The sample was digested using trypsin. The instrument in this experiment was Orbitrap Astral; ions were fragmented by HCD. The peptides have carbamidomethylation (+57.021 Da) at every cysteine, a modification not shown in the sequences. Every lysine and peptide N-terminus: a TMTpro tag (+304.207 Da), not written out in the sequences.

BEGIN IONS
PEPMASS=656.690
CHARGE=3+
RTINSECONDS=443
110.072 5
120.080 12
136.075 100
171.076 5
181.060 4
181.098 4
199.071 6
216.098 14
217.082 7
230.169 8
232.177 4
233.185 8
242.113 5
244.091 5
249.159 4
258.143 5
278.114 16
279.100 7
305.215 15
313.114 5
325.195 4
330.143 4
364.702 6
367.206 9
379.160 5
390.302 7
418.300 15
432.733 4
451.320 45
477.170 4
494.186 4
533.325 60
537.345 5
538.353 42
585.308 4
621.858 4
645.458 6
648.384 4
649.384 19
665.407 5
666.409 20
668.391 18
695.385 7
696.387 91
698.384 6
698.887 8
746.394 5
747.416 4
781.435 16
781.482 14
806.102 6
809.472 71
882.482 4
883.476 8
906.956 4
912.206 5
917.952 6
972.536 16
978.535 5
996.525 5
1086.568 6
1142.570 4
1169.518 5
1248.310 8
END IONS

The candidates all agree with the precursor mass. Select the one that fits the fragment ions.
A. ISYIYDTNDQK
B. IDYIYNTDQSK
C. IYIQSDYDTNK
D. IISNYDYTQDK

Answer: B (IDYIYNTDQSK).

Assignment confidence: high
Peak identities: 136.075 is immonium Y; 696.387 is b3; 809.472 is b4; 533.325 is b2; 451.320 is y1; 538.353 is y2; 666.409 is y3; 649.384 is y3-NH3; 668.391 is a3; 781.435 is y4; 972.536 is b5; 278.114 is internal YN; 305.215 is intact tag; 418.300 is b1; 781.482 is a4; 216.098 is internal NT; 217.082 is internal TD; 390.302 is a1; 199.071 is internal TD-H2O; 1086.568 is b6; 244.091 is internal DQ; 379.160 is internal YNT; 996.525 is y6; 325.195 is y3-NH3^2+; 882.482 is y5; 1142.570 is y7-NH3; 494.186 is internal YNTD